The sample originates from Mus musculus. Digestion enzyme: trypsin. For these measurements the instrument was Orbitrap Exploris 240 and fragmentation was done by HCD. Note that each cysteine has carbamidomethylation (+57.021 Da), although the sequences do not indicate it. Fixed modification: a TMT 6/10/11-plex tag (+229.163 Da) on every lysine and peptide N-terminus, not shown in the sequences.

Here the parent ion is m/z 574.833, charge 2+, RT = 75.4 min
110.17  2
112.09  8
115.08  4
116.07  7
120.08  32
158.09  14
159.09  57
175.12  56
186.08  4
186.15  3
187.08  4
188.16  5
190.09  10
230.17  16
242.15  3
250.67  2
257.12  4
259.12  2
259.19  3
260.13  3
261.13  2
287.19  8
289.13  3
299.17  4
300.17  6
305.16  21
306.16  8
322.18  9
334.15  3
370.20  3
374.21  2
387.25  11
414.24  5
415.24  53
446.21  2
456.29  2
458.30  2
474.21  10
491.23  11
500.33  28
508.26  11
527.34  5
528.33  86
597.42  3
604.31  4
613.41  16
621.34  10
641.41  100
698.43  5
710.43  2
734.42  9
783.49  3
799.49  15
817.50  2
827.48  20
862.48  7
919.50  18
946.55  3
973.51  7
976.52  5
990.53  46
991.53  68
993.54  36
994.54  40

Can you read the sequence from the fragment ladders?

The precursor at m/z 574.833, charge 2+, has a neutral mass of 1147.651 Da.

y series, read from the C-terminus, starting from water plus a proton (19.018):
y1 175.12: +156.10 = R
y2 322.18: +147.06 = F
y3 508.26: +186.08 = W
y4 621.34: +113.08 = L/I
y5 734.42: +113.08 = L/I
y6 862.48: +128.06 = Q
Spacing between the final y ion and MH+: 286.18 = G with the terminal +229.16

b ladder from the N-terminus, baseline proton = 1.007:
b1 287.19: +286.18 = G with the terminal +229.16
b2 415.24: +128.05 = Q
b3 528.33: +113.09 = L/I
b4 641.41: +113.08 = L/I
b5 827.48: +186.07 = W
The gap from the last b ion to the whole peptide (MH+, less water) is 303.17, which corresponds to a gap that fits F + R (order open)

The matched sequence, GQILWFR, has a theoretical mass of 1147.671 Da. Note that the steps do not separate L from I.

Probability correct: 0.99
Annotation: 175.12 y1; 322.18 y2; 508.26 y3; 621.34 y4; 734.42 y5; 862.48 y6; 287.19 b1; 415.24 b2; 528.33 b3; 641.41 b4; 827.48 b5; 158.09 y1-NH3; 305.16 y2-NH3; 491.23 y3-NH3; 604.31 y4-NH3; 259.19 a1; 387.25 a2; 500.33 a3; 613.41 a4; 799.49 a5; 242.15 int. QI; 300.17 int. LW; 306.16 int. WF-CO; 334.15 int. WF; 112.09 R-NH3 immonium; 120.08 F immonium; 159.09 W immonium; 230.17 tag ion